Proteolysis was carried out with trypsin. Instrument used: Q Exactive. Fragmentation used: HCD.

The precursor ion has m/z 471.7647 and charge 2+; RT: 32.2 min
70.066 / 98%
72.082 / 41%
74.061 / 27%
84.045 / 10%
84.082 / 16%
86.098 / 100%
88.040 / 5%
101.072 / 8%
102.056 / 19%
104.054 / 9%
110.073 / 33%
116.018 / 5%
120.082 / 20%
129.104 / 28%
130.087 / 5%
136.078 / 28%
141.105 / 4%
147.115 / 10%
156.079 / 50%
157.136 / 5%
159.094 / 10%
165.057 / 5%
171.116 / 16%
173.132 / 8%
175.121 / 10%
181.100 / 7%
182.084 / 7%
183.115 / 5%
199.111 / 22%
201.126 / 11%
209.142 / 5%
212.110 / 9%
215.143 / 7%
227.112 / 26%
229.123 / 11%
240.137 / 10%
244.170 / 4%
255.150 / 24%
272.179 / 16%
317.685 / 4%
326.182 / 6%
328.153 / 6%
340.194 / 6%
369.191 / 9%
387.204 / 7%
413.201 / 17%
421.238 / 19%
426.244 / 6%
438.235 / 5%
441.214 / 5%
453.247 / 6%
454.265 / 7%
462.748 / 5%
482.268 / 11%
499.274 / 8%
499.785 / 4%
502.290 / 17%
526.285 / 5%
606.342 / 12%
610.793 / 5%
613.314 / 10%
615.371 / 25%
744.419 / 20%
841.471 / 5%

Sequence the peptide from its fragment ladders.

The precursor appears at m/z 471.7647 with charge 2+; its neutral mass is 941.515 Da.

y series, C-terminal residue first, counted from water plus a proton (19.018):
y1 175.121: +156.103 = R
y2 272.179: +97.058 = P
y4 502.290: +230.111 = possibly M + V (order not shown)
y5 615.371: +113.081 = L/I
y6 744.419: +129.048 = E
y7 841.471: +97.052 = P
Step from the final y ion to the whole peptide (MH+): 101.05 = T

Reading from the N-terminal end, the b series starts at a proton (1.007):
b2 199.111: +198.104 = possibly P + T (order not shown)
b3 328.153: +129.042 = E

Sequence with mass gaps: TPEL[gap 230.111]PR. L = Leu or Ile.

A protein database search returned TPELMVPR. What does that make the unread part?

Gap 230.111 -> MV (230.109)
The whole peptide comes to 941.500 Da, against 941.515 measured.

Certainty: firm, 98%
Identified fragments: y1 (175.121); y2 (272.179); y4 (502.290); y5 (615.371); y6 (744.419); y7 (841.471); y7(2+) (421.238); b2 (199.111); b3 (328.153); y2-17 (255.150); b2-18 (181.100); a1 (74.061); a2 (171.116); internal-PEL (340.194); immonium P (70.066); immonium V (72.082); immonium E-18 (84.045); immonium L/I (86.098); immonium E (102.056); immonium M (104.054)